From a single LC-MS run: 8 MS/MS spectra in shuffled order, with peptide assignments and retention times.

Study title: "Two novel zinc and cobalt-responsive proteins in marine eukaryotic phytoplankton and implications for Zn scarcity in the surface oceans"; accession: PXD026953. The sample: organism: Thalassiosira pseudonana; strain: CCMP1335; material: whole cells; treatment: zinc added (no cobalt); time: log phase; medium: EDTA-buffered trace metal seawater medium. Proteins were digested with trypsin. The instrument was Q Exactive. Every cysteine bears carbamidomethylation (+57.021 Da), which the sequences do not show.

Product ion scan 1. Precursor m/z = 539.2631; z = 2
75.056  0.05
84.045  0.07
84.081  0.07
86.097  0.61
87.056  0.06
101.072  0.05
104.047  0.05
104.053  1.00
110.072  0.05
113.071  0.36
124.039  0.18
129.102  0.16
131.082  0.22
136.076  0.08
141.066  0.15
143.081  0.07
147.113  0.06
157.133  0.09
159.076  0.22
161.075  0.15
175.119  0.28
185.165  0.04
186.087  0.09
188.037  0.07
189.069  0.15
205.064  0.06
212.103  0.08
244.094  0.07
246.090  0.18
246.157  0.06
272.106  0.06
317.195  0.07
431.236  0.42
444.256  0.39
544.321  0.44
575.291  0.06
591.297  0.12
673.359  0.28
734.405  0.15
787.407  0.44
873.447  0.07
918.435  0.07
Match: ASMNEINAAR with an M+1 precursor 0.90; else GMGQIM(+15.99)PTAR 0.05
The fragments do not clearly separate these candidates.
Interpreted peaks for the leading candidate:
- 175.119: y(1)
- 246.157: y(2)
- 317.195: y(3)
- 431.236: y(4)
- 544.321: y(5)
- 673.359: y(6)
- 787.407: y(7)
- 159.076: b(2)
- 141.066: b(2)-H2O
- 272.106: b(3)-H2O
- 131.082: a(2)
- 143.081: int AA
- 186.087: int NA
- 244.094: int NE
- 246.090: int MN
- 84.045: imm. E-H2O
- 86.097: imm. L/I
- 87.056: imm. N
- 104.053: imm. M
RT (min): 54.7

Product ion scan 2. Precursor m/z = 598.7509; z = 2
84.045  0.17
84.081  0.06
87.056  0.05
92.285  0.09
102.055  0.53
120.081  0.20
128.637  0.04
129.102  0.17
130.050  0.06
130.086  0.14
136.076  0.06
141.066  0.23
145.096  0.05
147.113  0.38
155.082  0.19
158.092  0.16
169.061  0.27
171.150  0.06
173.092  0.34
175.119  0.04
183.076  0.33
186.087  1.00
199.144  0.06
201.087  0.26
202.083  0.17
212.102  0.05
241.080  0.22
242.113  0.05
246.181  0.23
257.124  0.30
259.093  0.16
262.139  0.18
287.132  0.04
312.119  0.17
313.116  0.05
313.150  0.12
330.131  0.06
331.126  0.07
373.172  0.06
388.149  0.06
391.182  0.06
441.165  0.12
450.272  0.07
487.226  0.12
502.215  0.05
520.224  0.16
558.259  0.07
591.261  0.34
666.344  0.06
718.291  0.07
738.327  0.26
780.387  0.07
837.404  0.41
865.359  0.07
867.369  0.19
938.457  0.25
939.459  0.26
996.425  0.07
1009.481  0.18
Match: EAEEFAEEDK 0.99
Interpreted peaks:
- 147.113: y(1)
- 262.139: y(2)
- 391.182: y(3)
- 520.224: y(4)
- 591.261: y(5)
- 738.327: y(6)
- 867.369: y(7)
- 996.425: y(8)
- 201.087: b(2)
- 330.131: b(3)
- 129.102: y(1)-H2O
- 130.086: y(1)-NH3
- 373.172: y(3)-H2O
- 502.215: y(4)-H2O
- 287.132: y(5)-H2O^2+
- 183.076: b(2)-H2O
- 312.119: b(3)-H2O
- 441.165: b(4)-H2O
- 102.055: a(1)
- 173.092: a(2)
- 241.080: int EE-H2O
- 259.093: int EE
- 84.045: imm. E-H2O
- 84.081: imm. K-NH3
- 120.081: imm. F
RT (min): 49.4

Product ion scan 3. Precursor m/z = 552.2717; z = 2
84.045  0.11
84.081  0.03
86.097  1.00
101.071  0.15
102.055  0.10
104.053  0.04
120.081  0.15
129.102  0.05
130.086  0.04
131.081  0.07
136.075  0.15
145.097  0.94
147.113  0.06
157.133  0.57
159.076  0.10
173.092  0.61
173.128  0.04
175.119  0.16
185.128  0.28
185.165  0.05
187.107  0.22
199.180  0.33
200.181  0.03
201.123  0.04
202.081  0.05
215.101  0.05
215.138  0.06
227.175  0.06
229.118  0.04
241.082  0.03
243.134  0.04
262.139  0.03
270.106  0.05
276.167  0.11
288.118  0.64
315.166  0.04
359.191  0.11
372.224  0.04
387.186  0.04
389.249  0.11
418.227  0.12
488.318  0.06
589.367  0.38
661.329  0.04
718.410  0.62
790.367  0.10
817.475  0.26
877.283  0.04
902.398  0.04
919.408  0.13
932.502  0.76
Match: ALEEGWGVDK 0.99
Interpreted peaks:
- 147.113: y(1)
- 262.139: y(2)
- 418.227: y(4)
- 661.329: y(6)
- 790.367: y(7)
- 919.408: y(8)
- 185.128: b(2)
- 129.102: y(1)-H2O
- 130.086: y(1)-NH3
- 157.133: a(2)
- 84.045: imm. E-H2O
- 84.081: imm. K-NH3
- 86.097: imm. L/I
- 102.055: imm. E
RT (min): 87.7

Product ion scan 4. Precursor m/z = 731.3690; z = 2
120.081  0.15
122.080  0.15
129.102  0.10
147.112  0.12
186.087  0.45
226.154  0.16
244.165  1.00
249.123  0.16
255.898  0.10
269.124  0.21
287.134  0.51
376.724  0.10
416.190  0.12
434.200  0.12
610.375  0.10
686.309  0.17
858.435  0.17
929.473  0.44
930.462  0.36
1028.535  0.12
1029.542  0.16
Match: ANTFVANSQGLDPK 0.99
Interpreted peaks:
- 147.112: y(1)
- 244.165: y(2)
- 858.435: y(8)
- 929.473: y(9)
- 1028.535: y(10)
- 186.087: b(2)
- 287.134: b(3)
- 434.200: b(4)
- 129.102: y(1)-H2O
- 226.154: y(2)-H2O
- 269.124: b(3)-H2O
- 416.190: b(4)-H2O
- 249.123: int TF
- 120.081: imm. F
RT (min): 82.1

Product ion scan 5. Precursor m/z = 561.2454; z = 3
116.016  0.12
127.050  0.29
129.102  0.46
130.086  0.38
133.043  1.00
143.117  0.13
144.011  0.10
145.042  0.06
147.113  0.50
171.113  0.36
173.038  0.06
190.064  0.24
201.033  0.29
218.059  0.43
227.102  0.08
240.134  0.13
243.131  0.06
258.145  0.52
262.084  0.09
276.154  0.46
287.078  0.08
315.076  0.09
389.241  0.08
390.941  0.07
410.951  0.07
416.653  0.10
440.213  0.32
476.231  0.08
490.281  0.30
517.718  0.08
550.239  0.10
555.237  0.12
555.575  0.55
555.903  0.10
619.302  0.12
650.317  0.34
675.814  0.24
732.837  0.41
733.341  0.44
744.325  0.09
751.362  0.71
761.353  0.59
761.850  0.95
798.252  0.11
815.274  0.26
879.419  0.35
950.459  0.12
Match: CGNNDRDVTCTLEK 0.99
Interpreted peaks:
- 147.113: y(1)
- 276.154: y(2)
- 389.241: y(3)
- 490.281: y(4)
- 650.317: y(5)
- 751.362: y(6)
- 675.814: y(11)^2+
- 732.837: y(12)^2+
- 761.353: y(13)^2+
- 218.059: b(2)
- 416.653: b(7)^2+
- 129.102: y(1)-H2O
- 130.086: y(1)-NH3
- 258.145: y(2)-H2O
- 315.076: b(3)-NH3
- 815.274: b(7)-NH3
- 133.043: a(1)
- 190.064: a(2)
- 555.237: prec-H2O^3+
- 555.575: prec-NH3^3+
- 243.131: int LE
- 262.084: int TC
- 733.341: y(12)^2+ isotope
- 761.850: y(13)^2+ isotope
RT (min): 57.6

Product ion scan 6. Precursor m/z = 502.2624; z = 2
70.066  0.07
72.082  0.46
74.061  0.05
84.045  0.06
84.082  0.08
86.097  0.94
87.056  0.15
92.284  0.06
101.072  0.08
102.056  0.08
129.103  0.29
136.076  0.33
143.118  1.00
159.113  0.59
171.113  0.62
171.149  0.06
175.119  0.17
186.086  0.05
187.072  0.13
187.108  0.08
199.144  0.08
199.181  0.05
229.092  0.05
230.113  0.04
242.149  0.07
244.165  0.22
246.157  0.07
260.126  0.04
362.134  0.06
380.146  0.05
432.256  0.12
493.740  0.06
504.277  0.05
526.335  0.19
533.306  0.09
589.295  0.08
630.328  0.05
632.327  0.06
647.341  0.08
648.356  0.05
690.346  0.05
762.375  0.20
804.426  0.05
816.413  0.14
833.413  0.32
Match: GLADNTSVAR 0.99
Interpreted peaks:
- 175.119: y(1)
- 246.157: y(2)
- 432.256: y(4)
- 533.306: y(5)
- 762.375: y(7)
- 833.413: y(8)
- 171.113: b(2)
- 242.149: b(3)
- 630.328: y(6)-NH3
- 143.118: a(2)
- 159.113: int SV-CO
- 187.072: int AD
- 187.108: int SV
- 72.082: imm. V
- 74.061: imm. T
- 86.097: imm. L/I
- 87.056: imm. N
RT (min): 45.1

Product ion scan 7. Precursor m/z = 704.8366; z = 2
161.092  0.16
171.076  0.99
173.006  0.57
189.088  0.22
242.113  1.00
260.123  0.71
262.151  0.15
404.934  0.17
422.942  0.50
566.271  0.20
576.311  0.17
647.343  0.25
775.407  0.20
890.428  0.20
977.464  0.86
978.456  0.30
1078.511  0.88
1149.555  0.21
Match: STAATSDQANSLSR 0.99
Interpreted peaks:
- 262.151: y(2)
- 576.311: y(5)
- 647.343: y(6)
- 775.407: y(7)
- 890.428: y(8)
- 977.464: y(9)
- 1078.511: y(10)
- 1149.555: y(11)
- 189.088: b(2)
- 260.123: b(3)
- 566.271: y(11)-H2O^2+
- 171.076: b(2)-H2O
- 242.113: b(3)-H2O
- 161.092: a(2)
RT (min): 36.9

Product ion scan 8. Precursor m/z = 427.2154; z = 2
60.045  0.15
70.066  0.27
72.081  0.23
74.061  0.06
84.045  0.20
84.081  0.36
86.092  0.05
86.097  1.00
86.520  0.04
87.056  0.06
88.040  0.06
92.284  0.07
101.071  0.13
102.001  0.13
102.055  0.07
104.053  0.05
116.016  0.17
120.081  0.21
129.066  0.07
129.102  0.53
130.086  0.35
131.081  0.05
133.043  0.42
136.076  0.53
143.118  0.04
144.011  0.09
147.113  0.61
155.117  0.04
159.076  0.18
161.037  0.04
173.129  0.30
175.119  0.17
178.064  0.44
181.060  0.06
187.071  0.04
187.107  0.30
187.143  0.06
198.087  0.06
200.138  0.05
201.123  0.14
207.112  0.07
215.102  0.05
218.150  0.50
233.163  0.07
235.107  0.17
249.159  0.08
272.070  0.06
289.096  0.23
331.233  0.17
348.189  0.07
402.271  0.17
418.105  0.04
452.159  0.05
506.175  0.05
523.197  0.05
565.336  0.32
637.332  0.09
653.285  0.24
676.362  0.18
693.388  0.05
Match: CQYALAK 0.99
Interpreted peaks:
- 147.113: y(1)
- 218.150: y(2)
- 331.233: y(3)
- 402.271: y(4)
- 565.336: y(5)
- 693.388: y(6)
- 289.096: b(2)
- 452.159: b(3)
- 523.197: b(4)
- 129.102: y(1)-H2O
- 130.086: y(1)-NH3
- 200.138: y(2)-H2O
- 201.123: y(2)-NH3
- 676.362: y(6)-NH3
- 272.070: b(2)-NH3
- 506.175: b(4)-NH3
- 133.043: a(1)
- 207.112: int YA-CO
- 235.107: int YA
- 348.189: int YAL
- 84.045: imm. Q-NH3
- 84.081: imm. K-NH3
- 86.097: imm. L/I
- 101.071: imm. Q
- 136.076: imm. Y
RT (min): 46.9